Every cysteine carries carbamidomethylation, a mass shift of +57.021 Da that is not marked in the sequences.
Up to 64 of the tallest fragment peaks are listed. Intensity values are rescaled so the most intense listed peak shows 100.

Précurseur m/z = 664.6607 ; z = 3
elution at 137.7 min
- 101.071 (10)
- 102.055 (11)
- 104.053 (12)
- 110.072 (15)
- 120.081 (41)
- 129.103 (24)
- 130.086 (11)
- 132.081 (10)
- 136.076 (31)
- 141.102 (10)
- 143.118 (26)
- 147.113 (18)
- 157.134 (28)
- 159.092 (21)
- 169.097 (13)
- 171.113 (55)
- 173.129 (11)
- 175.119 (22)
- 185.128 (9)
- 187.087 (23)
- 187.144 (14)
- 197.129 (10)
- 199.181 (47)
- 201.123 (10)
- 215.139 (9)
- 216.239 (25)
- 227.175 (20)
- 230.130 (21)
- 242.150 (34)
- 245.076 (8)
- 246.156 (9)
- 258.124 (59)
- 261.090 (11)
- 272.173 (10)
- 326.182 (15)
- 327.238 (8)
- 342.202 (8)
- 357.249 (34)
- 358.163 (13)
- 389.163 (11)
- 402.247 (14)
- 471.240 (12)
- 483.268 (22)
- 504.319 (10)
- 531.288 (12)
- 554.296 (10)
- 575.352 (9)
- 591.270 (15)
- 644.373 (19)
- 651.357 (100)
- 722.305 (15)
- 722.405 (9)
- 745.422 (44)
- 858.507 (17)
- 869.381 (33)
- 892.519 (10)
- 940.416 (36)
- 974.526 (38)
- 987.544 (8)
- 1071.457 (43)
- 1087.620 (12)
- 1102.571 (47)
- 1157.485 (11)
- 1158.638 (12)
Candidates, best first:
1. MEAWGGPEELGLAPAPNPR	probable
Chemical formula: C88H134N24O27S
Calculated mass: 1990.9571 Da
Mass error: +1.6 ppm
Explained intensity: 19%
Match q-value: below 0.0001
Protein match: Protein shisa-7 (SHISA7, A6NL88)
Location: 363-381
Annotation: 651.357 is y6 | 175.119 is y1 | 483.268 is y4 | 159.092 is immonium W | 326.182 is y6^2 | 104.053 is immonium M | 102.055 is immonium E | 261.090 is b2 | 1157.485 is b11 | 272.173 is y2 | 554.296 is y5 | 722.405 is y7
Probably co-isolated: VAAIDNGLAFPLK [z=2] - 147.113 is y1 | 171.113 is b2 | 242.150 is b3 | 357.249 is y3 | 504.319 is y4 | 575.352 is y5 | 974.526 is y9 | 1087.620 is y10

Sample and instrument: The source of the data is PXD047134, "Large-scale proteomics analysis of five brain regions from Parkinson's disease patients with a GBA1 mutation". The sample is from Homo sapiens. Conditions of this sample: material: brain tissue; clinical group: idiopathic Parkinson's disease. The digestion used trypsin. The mass spectrometer used was Q Exactive HF, with HCD as the fragmentation method.